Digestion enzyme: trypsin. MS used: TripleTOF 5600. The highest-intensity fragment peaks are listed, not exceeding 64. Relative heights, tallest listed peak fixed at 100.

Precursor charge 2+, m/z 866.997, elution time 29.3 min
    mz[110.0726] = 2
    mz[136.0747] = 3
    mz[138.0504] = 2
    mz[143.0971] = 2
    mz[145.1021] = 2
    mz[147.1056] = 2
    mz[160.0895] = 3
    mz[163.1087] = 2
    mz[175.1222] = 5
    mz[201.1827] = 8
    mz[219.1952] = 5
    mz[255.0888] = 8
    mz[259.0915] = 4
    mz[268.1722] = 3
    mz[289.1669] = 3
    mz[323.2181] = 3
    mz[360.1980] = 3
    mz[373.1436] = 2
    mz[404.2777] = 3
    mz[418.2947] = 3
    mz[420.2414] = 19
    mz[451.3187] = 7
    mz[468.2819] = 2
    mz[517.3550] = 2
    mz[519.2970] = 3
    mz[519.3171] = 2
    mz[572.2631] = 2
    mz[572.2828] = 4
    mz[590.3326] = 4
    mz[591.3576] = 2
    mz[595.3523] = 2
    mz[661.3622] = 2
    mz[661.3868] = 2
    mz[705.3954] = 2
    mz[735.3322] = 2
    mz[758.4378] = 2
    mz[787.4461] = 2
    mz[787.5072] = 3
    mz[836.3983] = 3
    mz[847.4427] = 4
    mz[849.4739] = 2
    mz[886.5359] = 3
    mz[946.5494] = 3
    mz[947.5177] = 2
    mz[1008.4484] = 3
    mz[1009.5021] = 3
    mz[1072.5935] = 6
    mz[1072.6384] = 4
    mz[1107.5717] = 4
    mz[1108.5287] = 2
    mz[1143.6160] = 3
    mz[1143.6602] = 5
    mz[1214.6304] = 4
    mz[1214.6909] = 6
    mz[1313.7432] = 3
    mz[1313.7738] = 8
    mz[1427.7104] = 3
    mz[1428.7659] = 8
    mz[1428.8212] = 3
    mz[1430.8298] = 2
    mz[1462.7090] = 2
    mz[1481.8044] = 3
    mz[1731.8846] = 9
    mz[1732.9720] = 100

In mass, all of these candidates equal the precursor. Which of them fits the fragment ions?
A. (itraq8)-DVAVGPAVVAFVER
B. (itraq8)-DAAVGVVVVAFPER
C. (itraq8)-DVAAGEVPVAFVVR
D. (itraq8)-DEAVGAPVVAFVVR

Select C ((itraq8)-DVAAGEVPVAFVVR). Matched fragment ions of the b and y series: 6 for A, 5 for B, 11 for C and 6 for D.

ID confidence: 0.99
Identified fragments:
ion	m/z
y1	175.1222
b1	420.2414
b2	519.3171
y5	591.3576
b4	661.3868
b6	847.4427
y8	886.5359
y10	1072.5935
y11	1143.6602
y12	1214.6909
y13	1313.7432